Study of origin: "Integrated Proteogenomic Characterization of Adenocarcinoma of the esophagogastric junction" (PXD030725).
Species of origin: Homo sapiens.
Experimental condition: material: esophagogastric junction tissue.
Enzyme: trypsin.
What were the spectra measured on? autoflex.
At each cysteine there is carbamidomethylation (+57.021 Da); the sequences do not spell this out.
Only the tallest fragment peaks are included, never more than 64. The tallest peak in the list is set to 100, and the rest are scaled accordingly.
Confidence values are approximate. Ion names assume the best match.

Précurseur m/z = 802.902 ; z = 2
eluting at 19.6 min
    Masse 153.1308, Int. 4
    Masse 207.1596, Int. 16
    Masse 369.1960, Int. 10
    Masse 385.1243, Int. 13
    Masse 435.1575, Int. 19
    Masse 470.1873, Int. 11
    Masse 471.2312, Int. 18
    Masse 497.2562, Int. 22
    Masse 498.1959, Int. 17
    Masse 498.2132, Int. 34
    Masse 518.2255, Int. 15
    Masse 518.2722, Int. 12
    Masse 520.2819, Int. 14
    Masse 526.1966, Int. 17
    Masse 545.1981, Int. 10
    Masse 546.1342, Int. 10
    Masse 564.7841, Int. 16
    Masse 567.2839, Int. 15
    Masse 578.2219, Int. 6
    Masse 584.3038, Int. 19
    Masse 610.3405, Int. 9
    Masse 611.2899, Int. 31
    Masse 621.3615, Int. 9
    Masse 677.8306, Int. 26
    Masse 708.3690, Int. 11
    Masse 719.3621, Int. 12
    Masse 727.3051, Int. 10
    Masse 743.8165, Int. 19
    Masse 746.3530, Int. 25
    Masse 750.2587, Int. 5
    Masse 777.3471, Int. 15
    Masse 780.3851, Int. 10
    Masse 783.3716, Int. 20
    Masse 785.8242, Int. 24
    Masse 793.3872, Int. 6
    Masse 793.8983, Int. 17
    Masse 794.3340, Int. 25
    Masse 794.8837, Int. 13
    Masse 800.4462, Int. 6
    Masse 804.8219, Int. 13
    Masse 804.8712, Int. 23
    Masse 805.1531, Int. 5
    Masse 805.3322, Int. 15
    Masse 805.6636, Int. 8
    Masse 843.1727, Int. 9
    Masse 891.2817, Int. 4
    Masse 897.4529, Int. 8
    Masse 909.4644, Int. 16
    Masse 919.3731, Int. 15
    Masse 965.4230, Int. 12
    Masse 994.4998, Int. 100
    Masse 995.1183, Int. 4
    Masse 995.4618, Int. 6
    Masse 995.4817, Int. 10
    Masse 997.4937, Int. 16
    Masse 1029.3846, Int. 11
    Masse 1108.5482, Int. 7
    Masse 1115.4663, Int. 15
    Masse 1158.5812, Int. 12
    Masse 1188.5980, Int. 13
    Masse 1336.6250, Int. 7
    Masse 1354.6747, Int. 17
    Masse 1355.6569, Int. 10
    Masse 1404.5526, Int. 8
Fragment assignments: 369.1960 -> y3; 497.2562 -> y4; 498.2132 -> b4; 610.3405 -> y5; 611.2899 -> b5; 677.8306 -> y12++; 746.3530 -> y13++; 793.8983 -> precursor-H2O++; 897.4529 -> y8; 994.4998 -> y9; 995.4618 -> b9; 1108.5482 -> b10; 1336.6250 -> y12-H2O; 1354.6747 -> y12
First choice: LHSCLPADTLQGHR
Probability correct: 99%
PTMs: only the fixed ones
Formula: C67H109N23O21S
Calculated mass: 1603.7889 Da
Backbone bonds with an ion: 8 of 13
Residues whose order the peaks leave open: S3-C4, A7-T9, G12-R14